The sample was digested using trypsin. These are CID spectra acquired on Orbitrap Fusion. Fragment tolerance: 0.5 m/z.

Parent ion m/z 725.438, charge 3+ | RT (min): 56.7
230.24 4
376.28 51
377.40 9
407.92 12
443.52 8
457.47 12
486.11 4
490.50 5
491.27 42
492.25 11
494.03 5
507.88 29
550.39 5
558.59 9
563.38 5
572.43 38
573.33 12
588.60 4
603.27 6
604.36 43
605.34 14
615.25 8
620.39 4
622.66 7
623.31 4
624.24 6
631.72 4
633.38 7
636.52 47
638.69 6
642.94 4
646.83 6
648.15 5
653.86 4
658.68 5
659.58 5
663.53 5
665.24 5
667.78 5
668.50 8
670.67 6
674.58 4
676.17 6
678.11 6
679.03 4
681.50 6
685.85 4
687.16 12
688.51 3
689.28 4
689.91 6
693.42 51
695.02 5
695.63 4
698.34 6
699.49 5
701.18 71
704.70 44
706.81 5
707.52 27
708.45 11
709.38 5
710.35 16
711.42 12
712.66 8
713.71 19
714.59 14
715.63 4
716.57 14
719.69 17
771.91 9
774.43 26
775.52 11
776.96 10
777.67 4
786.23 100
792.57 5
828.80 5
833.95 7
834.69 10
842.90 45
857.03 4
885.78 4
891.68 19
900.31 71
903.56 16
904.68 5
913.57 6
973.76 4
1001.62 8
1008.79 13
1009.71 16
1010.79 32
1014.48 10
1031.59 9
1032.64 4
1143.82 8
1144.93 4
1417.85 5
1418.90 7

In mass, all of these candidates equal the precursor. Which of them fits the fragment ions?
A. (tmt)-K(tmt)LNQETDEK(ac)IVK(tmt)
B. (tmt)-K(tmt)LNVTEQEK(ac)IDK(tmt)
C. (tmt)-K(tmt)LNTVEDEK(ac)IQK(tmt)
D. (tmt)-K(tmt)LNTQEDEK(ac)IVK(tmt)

B = (tmt)-K(tmt)LNVTEQEK(ac)IDK(tmt). Counting the matched b and y ions gives 5 for A, 19 for B, 8 for C and 5 for D.

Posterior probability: 99%
Assigned peaks: 786.23 (b9^2); 900.31 (b11^2); 701.18 (b8^2); 376.28 (y1); 636.52 (b7^2); 842.90 (b10^2); 604.36 (y3); 491.27 (y2); 572.43 (b6^2); 507.88 (b5^2 or y6-NH3^2); 774.43 (y4); 719.69 (precursor-H2O^3); 903.56 (y5); 605.34 (y3 isotope); 407.92 (b3^2); 457.47 (b4^2); 775.52 (y4 isotope); 492.25 (y2 isotope); 776.96 (b9-H2O^2); 1031.59 (y6); 377.40 (y1 isotope); 1143.82 (b6); 913.57 (b4); 904.68 (y5 isotope); 1032.64 (y6 isotope); 1144.93 (b6 isotope)